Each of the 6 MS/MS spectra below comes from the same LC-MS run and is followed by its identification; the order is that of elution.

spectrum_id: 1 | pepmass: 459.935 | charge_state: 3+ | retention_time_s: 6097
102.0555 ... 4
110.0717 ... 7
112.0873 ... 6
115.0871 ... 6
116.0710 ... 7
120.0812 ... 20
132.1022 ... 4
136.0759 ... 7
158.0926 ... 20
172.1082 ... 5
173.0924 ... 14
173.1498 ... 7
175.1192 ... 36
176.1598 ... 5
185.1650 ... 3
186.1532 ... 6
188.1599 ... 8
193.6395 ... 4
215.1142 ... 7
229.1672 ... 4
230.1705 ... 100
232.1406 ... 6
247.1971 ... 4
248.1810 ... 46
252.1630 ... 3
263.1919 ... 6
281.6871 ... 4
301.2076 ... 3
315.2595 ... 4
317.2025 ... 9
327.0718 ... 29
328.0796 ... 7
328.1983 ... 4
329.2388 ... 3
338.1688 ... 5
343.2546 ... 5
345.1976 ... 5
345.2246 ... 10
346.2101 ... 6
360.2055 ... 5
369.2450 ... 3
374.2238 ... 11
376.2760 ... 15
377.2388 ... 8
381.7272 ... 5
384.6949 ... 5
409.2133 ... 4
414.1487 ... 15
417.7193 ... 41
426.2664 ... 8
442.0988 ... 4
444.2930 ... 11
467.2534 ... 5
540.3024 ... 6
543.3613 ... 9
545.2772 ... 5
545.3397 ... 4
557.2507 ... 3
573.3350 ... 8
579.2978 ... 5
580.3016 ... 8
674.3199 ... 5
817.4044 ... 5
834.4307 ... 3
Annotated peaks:
m/z 175.12: y_1 +R
m/z 232.14: y_2 +G
m/z 345.22: y_3 +L
m/z 444.29: y_4 +V
m/z 543.36: y_5 +V
m/z 193.64: b_1++ +[+229.1629]-R
m/z 360.21: b_4++ +GFE
m/z 834.43: b_5 +D
m/z 417.72: b_5++
m/z 467.25: b_6++ +V
m/z 573.34: b_8++ +VL
m/z 158.09: y_1-NH3
m/z 215.11: y_2-NH3
m/z 328.20: y_3-NH3
m/z 426.27: b_2-NH3
m/z 817.40: b_5-NH3
m/z 102.06: Imm-E
m/z 112.09: Imm-R-NH3
m/z 120.08: Imm-F
m/z 230.17: whole tag
Best candidate: [+229.1629]-RGFEDVVLGR at M+1, high

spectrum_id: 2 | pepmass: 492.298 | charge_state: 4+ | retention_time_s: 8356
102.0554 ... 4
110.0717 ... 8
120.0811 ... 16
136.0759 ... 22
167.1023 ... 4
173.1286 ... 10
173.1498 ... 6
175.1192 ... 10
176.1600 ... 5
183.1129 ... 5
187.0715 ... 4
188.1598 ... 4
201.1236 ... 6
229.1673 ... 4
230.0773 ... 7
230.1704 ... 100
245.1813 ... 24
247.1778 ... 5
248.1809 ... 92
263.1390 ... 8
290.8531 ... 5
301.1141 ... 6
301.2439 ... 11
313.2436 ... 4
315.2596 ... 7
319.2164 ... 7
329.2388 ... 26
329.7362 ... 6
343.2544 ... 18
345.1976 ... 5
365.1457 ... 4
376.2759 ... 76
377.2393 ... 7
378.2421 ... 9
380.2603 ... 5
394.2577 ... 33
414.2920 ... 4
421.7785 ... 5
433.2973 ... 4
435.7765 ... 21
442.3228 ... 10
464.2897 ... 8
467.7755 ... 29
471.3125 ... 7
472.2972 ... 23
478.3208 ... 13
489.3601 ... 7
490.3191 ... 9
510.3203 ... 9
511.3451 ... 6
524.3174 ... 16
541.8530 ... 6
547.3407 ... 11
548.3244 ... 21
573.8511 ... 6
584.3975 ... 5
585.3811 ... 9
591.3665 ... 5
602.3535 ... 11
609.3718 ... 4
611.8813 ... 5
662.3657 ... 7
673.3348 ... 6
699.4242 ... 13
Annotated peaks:
m/z 376.28: y_1 +K[+229.1629]
m/z 548.32: y_3 +GD
m/z 329.74: b_2++ +[+229.1629]-K[+229.1629]A
m/z 394.26: b_3++ +E
m/z 467.78: b_4++ +M[+15.9949]
m/z 524.32: b_5++ +I
m/z 573.85: b_6++ +V
m/z 609.37: b_7++ +A
m/z 102.06: Imm-E
m/z 230.17: whole tag
Best candidate: [+229.1629]-K[+229.1629]AEM[+15.9949]IVASLGDK[+229.1629] at M+1, high

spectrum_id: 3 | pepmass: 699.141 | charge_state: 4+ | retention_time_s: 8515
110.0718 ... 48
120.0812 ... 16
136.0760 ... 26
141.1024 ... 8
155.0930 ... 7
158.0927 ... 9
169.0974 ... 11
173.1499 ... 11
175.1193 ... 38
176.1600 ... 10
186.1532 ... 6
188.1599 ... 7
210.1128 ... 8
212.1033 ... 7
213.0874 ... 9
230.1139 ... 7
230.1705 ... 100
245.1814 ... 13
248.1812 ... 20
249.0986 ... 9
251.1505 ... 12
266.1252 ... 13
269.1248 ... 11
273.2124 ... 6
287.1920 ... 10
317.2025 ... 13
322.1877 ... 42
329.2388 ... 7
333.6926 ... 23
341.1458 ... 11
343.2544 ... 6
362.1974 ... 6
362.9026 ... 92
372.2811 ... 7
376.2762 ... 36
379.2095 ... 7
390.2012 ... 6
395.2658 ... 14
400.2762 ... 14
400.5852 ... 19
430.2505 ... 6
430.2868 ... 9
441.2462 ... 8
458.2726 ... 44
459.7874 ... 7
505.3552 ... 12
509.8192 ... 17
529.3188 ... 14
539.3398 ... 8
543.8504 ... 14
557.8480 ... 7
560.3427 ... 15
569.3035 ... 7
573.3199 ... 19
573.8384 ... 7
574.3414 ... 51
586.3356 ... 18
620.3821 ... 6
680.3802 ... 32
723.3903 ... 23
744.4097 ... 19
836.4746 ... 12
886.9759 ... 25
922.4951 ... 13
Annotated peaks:
m/z 175.12: y_1 +R
m/z 458.27: y_4 +PSV
m/z 586.34: y_5 +Q
m/z 723.39: y_6 +H
m/z 362.20: y_6++
m/z 836.47: y_7 +I
m/z 379.21: y_10+++ +DAI
m/z 317.20: b_1 +[+229.1629]-S
m/z 430.29: b_2 +L
m/z 574.34: b_4 +SG
m/z 509.82: b_6++ +SK[+229.1629]
m/z 680.38: b_9++ +EPD
m/z 744.41: b_10++ +Q
m/z 886.98: b_13++ +VAD
m/z 922.50: b_14++ +A
m/z 158.09: y_1-NH3
m/z 441.25: y_4-NH3
m/z 569.30: y_5-NH3
m/z 341.15: internal-PDQ
m/z 110.07: Imm-H
m/z 230.17: whole tag
Best candidate: [+229.1629]-SLSGSK[+229.1629]EPDQVADAIIHQPSVR at M+1, high

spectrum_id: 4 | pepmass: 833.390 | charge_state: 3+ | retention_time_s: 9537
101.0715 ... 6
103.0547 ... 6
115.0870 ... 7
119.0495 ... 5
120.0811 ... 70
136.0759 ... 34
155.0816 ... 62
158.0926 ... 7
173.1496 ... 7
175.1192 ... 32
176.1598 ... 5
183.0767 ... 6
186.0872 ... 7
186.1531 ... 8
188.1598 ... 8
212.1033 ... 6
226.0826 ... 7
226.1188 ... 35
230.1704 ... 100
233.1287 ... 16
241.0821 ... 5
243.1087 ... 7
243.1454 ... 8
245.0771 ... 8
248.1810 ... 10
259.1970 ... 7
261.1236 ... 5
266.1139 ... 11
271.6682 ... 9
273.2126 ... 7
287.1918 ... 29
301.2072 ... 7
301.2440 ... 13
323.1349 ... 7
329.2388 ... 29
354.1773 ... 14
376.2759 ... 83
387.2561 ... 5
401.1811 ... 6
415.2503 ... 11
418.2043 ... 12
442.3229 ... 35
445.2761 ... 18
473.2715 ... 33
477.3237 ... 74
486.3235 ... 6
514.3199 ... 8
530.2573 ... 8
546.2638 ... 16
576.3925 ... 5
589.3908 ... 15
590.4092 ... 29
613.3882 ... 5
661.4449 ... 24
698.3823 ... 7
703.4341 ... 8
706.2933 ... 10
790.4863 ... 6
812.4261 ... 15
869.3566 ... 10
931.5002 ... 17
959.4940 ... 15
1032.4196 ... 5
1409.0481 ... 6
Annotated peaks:
m/z 175.12: y_1 +R
m/z 418.20: y_4 +GAD
m/z 546.26: y_6 +GA
m/z 706.29: y_7 +C[+57.0215]
m/z 869.36: y_8 +Y
m/z 1032.42: y_9 +Y
m/z 287.19: b_1 +[+229.1629]-G
m/z 473.27: b_2 +W
m/z 698.38: b_4 +PQ
m/z 812.43: b_6 +GG
m/z 959.49: b_7 +F
m/z 158.09: y_1-NH3
m/z 401.18: y_4-NH3
m/z 259.20: a_1
m/z 445.28: a_2
m/z 931.50: a_7
m/z 186.09: internal-GAG
m/z 226.12: internal-PGA
m/z 243.11: internal-QGG
m/z 354.18: internal-PGAQ
m/z 101.07: Imm-Q
m/z 120.08: Imm-F
m/z 136.08: Imm-Y
m/z 230.17: whole tag
Best candidate: [+229.1629]-GWPQGGFPGAQGPYYC[+57.0215]GAGADR, high

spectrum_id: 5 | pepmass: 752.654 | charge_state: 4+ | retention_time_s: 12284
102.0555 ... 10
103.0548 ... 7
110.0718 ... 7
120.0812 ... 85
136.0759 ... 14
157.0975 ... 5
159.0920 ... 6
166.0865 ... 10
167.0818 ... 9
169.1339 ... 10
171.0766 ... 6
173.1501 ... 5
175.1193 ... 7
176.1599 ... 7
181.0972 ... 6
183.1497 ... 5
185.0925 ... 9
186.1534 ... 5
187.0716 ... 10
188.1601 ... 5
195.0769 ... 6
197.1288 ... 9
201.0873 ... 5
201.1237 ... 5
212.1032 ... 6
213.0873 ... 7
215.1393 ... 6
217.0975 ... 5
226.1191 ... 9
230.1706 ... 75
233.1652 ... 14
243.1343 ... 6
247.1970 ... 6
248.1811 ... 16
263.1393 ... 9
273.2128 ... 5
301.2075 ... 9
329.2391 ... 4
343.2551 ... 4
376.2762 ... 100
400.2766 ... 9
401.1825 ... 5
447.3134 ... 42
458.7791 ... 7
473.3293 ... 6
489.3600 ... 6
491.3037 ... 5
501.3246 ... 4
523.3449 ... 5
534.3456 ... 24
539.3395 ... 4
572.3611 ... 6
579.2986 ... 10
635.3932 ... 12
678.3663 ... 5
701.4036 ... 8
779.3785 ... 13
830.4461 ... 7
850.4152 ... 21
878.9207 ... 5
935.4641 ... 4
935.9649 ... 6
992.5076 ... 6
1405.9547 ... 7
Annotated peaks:
m/z 376.28: y_1 +K[+229.1629]
m/z 447.31: y_2 +A
m/z 534.35: y_3 +S
m/z 635.39: y_4 +T
m/z 301.21: b_1 +[+229.1629]-A
m/z 400.28: b_2 +V
m/z 501.32: b_3 +T
m/z 572.36: b_4 +A
m/z 701.40: b_5 +E
m/z 830.45: b_6 +E
m/z 850.42: b_14++
m/z 878.92: b_15++ +G
m/z 935.46: b_16++ +L
m/z 273.21: a_1
m/z 473.33: a_3
m/z 187.07: internal-EG
m/z 201.09: internal-AE
m/z 201.12: internal-VT
m/z 215.14: internal-LE-CO
m/z 243.13: internal-LE
m/z 102.06: Imm-E
m/z 110.07: Imm-H
m/z 120.08: Imm-F
m/z 230.17: whole tag
m/z 935.96: b_16++ isotope
Best candidate: [+229.1629]-AVTAEEGEAFAQEHGLIFLETSAK[+229.1629] at M+1, high

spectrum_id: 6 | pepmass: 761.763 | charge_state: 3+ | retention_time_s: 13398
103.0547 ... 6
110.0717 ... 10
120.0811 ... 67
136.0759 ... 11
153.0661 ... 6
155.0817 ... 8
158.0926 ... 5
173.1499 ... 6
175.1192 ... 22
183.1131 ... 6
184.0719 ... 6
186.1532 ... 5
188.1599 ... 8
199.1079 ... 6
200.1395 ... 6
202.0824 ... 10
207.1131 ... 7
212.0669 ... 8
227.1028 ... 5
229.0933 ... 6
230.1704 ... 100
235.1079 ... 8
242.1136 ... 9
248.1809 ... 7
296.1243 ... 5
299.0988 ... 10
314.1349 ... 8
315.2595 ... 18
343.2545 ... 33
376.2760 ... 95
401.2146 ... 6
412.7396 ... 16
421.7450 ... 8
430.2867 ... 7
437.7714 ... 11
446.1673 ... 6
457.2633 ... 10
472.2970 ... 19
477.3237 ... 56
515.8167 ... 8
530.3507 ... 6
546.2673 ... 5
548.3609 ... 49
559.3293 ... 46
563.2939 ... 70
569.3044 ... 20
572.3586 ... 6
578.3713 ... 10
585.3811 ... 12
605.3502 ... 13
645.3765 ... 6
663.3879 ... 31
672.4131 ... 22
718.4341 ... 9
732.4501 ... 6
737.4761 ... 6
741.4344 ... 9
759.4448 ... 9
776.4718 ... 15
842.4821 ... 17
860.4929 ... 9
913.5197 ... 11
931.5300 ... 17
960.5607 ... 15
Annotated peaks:
m/z 376.28: y_1 +K[+229.1629]
m/z 477.32: y_2 +T
m/z 548.36: y_3 +A
m/z 663.39: y_4 +D
m/z 776.47: y_5 +L
m/z 343.25: b_1 +[+229.1629]-L
m/z 430.29: b_2 +S
m/z 559.33: b_3 +E
m/z 672.41: b_4 +L
m/z 759.44: b_5 +S
m/z 860.49: b_6 +T
m/z 931.53: b_7 +A
m/z 530.35: y_3-H2O
m/z 645.38: y_4-H2O
m/z 741.43: b_5-H2O
m/z 842.48: b_6-H2O
m/z 913.52: b_7-H2O
m/z 315.26: a_1
m/z 184.07: internal-SN-H2O
m/z 202.08: internal-SN
m/z 207.11: internal-FS-CO
m/z 229.09: internal-NN
m/z 235.11: internal-FS
m/z 120.08: Imm-F
m/z 230.17: whole tag
Best candidate: [+229.1629]-LSELSTAFSNNLLDATK[+229.1629] at M+1, high

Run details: Sample species: Emiliania huxleyi. Protein cleavage by trypsin. These are HCD spectra acquired on Q Exactive HF.